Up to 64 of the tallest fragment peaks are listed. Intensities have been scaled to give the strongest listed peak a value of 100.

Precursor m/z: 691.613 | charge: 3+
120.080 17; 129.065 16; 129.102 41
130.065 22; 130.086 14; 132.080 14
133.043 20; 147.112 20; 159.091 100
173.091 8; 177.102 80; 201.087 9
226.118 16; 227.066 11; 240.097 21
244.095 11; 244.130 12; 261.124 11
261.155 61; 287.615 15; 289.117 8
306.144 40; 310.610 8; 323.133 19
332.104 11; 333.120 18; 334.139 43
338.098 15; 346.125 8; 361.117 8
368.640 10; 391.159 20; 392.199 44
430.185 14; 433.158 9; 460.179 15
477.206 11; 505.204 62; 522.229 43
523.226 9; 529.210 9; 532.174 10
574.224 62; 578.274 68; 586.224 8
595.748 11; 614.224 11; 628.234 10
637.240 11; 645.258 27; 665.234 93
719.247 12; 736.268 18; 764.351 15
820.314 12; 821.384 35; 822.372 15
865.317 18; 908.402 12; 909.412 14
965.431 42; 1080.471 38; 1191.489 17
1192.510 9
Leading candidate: (+57.02)-FEGNC(+57.02)AEQDGSGWWMNK - 0.60; FE(+57.02)GNC(+57.02)AEQDGSGWWMNK - 0.10
Positional isomers that this scan does not fully resolve.
Marked peaks under the best match:
120.080 17 = imm(F); 129.065 16 = ?; 129.102 41 = y1-H2O
130.065 22 = ?; 130.086 14 = y1-NH3; 132.080 14 = ?
133.043 20 = imm(C(cam)); 147.112 20 = y1; 159.091 100 = imm(W)
173.091 8 = AE-CO internal; 177.102 80 = a1; 201.087 9 = AE internal
226.118 16 = ?; 227.066 11 = ?; 240.097 21 = ?
244.095 11 = QD internal; 244.130 12 = y2-NH3; 261.124 11 = ?
261.155 61 = y2; 287.615 15 = ?; 289.117 8 = ?
306.144 40 = a2; 310.610 8 = ?; 323.133 19 = ?
332.104 11 = GNC(+57.02) internal; 333.120 18 = ?; 334.139 43 = b2
338.098 15 = ?; 346.125 8 = ?; 361.117 8 = C(+57.02)AE internal
368.640 10 = ?; 391.159 20 = b3; 392.199 44 = y3
430.185 14 = GWW internal; 433.158 9 = ?; 460.179 15 = ?
477.206 11 = a4; 505.204 62 = b4; 522.229 43 = ?
523.226 9 = ?; 529.210 9 = ?; 532.174 10 = ?
574.224 62 = ?; 578.274 68 = y4; 586.224 8 = ?
595.748 11 = y10-H2O²⁺; 614.224 11 = ?; 628.234 10 = ?
637.240 11 = a5; 645.258 27 = ?; 665.234 93 = b5
719.247 12 = b6-NH3; 736.268 18 = b6; 764.351 15 = y5
820.314 12 = ?; 821.384 35 = y6; 822.372 15 = ?
865.317 18 = b7; 908.402 12 = y7; 909.412 14 = y7 13C
965.431 42 = y8; 1080.471 38 = y9; 1191.489 17 = y10-NH3
1192.510 9 = ?

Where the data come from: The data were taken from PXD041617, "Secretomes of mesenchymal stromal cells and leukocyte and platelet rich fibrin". Source species: Homo sapiens. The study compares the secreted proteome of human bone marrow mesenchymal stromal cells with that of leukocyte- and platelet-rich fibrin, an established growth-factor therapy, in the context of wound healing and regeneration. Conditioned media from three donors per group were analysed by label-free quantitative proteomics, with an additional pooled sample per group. For digestion, trypsin was used. The instrument was LTQ Orbitrap Elite, and the fragmentation method was HCD.